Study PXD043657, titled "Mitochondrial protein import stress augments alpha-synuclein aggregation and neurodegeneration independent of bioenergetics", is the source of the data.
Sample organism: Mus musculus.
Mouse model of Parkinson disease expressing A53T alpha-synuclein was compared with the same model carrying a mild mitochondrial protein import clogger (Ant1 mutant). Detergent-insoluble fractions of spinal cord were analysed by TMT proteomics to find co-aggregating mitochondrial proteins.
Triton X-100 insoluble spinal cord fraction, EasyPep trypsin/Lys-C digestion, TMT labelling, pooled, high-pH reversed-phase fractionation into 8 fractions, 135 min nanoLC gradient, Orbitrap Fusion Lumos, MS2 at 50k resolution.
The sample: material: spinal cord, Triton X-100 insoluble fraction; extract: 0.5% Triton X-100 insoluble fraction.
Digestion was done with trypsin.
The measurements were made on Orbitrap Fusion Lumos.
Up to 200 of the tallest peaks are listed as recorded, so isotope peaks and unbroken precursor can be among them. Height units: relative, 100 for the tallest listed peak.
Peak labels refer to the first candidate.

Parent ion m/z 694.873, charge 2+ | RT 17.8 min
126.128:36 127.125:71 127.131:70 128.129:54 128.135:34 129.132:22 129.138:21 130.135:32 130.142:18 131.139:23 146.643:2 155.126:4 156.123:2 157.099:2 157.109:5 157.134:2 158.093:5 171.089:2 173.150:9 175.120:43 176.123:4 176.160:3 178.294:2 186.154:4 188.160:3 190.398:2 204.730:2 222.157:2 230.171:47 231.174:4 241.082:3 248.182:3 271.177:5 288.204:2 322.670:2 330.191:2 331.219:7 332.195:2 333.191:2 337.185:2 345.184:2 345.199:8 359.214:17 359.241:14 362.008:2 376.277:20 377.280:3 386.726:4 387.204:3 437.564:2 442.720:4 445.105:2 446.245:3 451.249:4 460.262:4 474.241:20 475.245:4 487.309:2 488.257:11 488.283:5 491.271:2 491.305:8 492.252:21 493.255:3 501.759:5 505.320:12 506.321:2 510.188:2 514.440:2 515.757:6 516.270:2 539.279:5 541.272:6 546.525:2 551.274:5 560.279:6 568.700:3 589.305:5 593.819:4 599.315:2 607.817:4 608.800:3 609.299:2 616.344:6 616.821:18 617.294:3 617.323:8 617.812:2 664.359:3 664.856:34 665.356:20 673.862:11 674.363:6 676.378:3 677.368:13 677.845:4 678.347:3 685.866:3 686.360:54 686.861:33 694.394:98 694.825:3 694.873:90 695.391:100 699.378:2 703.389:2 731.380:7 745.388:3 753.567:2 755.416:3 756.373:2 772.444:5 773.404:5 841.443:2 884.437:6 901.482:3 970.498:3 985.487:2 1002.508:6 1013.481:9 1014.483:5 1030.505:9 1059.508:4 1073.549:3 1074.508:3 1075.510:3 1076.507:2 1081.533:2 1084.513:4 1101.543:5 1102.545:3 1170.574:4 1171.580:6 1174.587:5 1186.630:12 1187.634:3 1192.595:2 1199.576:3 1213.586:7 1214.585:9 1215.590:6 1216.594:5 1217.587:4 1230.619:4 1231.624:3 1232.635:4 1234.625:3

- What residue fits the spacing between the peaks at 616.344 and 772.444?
  The two peaks differ by 156.100; this matches arginine (R), residue mass 156.101.

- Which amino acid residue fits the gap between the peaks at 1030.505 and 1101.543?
  A residue mass of 71.037, that of alanine (A), matches the observed gap of 71.038.

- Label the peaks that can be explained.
  694.873: precursor++; 127.125: tag reporter; 127.131: tag reporter; 128.129: tag reporter; 686.360: precursor-NH3++; 230.171: cleaved tag; 175.120: y1; 126.128: tag reporter; 128.135: tag reporter; 686.861: precursor-NH3++ isotope; 130.135: tag reporter; 131.139: tag reporter; 129.132: tag reporter; 129.138: tag reporter; 130.142: tag reporter; 359.214: b1; 359.241: y3; 488.257: b2; 1013.481: b6-NH3; 1030.505: b6; 331.219: a1; 1002.508: a6; 515.757: b6++; 616.344: y5; 884.437: b5-NH3; 1101.543: b7; 158.093: y1-NH3; 157.109: y1-H2O; 551.274: b7++; 589.305: a3; 1014.483: b6-NH3 isotope; 271.177: y2-NH3; 772.444: y6; 488.283: y4; 773.404: b4; 386.726: y6++; 607.817: b8++; 231.174: cleaved tag isotope; 176.123: y1 isotope; 451.249: y7++; 1084.513: b7-NH3; 442.720: b5-NH3++; 460.262: a2; 685.866: precursor-H2O++; 1073.549: a7; 617.294: b3; 755.416: y6-NH3; 1102.545: b7 isotope; 901.482: y7; 387.204: b4++; 756.373: b4-NH3; 288.204: y2; 599.315: y5-NH3

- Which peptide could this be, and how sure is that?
  [+229.1629]-EEERQEALR (99%)

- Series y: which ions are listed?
  y1, y2, y3, y4, y5, y6 and y7.

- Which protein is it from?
  Complexin-1 (Cplx1, P63040), residues 34 to 42; number of other genes with the same peptide: 1.